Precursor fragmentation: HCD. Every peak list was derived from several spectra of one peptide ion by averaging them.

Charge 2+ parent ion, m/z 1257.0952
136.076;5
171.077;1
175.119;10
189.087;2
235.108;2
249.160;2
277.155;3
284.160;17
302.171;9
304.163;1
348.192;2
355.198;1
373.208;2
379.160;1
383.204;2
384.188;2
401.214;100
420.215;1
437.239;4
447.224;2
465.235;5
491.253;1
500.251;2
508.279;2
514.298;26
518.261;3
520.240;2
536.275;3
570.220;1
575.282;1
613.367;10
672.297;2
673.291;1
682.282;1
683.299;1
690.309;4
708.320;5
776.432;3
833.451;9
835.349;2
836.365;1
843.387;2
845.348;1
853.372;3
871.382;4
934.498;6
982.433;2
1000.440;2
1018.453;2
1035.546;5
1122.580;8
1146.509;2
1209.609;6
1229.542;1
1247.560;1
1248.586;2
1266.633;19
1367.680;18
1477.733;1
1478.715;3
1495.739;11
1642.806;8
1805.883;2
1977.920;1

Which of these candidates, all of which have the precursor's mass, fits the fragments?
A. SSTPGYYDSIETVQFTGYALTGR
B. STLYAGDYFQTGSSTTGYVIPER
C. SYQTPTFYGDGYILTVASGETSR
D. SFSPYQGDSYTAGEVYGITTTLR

B = STLYAGDYFQTGSSTTGYVIPER.

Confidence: high, 99%
Matched peaks: 136.076 = Imm-Y | 171.077 = b2-H2O | 175.119 = y1 | 189.087 = b2 | 235.108 = internal YA | 249.160 = internal LY-CO | 277.155 = internal LY | 284.160 = b3-H2O | 302.171 = b3 | 304.163 = y2 | 348.192 = internal LYA | 383.204 = y3-H2O | 384.188 = y3-NH3 | 401.214 = y3 | 437.239 = a4 | 447.224 = b4-H2O | 465.235 = b4 | 508.279 = a5 | 514.298 = y4 | 518.261 = b5-H2O | 536.275 = b5 | 575.282 = b6-H2O | 613.367 = y5 | 690.309 = b7-H2O | 708.320 = b7 | 776.432 = y6 | 833.451 = y7 | 843.387 = a8 | 853.372 = b8-H2O | 871.382 = b8 | 934.498 = y8 | 1000.440 = b9-H2O | 1018.453 = b9 | 1035.546 = y9 | 1122.580 = y10 | 1146.509 = b10 | 1209.609 = y11 | 1229.542 = b11-H2O | 1247.560 = b11 | 1248.586 = precursor-NH3(2+) | 1266.633 = y12 | 1367.680 = y13 | 1477.733 = y14-H2O | 1478.715 = y14-NH3 | 1495.739 = y14 | 1642.806 = y15 | 1805.883 = y16 | 1977.920 = y18